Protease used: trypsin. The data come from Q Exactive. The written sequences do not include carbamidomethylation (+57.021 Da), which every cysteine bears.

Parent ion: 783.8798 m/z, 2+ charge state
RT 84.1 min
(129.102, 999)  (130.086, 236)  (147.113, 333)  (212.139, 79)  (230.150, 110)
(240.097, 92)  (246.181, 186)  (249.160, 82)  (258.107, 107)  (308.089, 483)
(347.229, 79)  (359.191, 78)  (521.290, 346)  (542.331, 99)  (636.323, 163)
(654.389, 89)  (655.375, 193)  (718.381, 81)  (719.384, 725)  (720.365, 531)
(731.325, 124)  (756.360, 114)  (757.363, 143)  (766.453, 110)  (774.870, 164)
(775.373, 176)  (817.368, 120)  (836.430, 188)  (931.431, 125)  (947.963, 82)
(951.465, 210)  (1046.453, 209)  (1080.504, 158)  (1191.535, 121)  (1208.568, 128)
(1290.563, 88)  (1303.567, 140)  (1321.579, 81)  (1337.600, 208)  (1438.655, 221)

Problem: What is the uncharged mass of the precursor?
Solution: The expression (m/z − 1.00728) × 2 evaluates to 1565.745 Da.

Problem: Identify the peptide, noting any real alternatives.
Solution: KTEQEDSLDSSTVK [very high, 99%]

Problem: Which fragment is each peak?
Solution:
129.10	y1-H2O
130.09	y1-NH3
147.11	y1
212.14	b2-H2O
230.15	b2
240.10	internal EQ-H2O
246.18	y2
258.11	internal EQ
347.23	y3
359.19	b3
521.29	y5
636.32	y6
731.33	b6
774.87	parent-H2O(2+)
775.37	parent-NH3(2+)
836.43	y8
931.43	b8
951.47	y9
1046.45	b9
1080.50	y10
1191.54	y11-NH3
1208.57	y11
1303.57	b12-H2O
1321.58	b12
1337.60	y12
1438.66	y13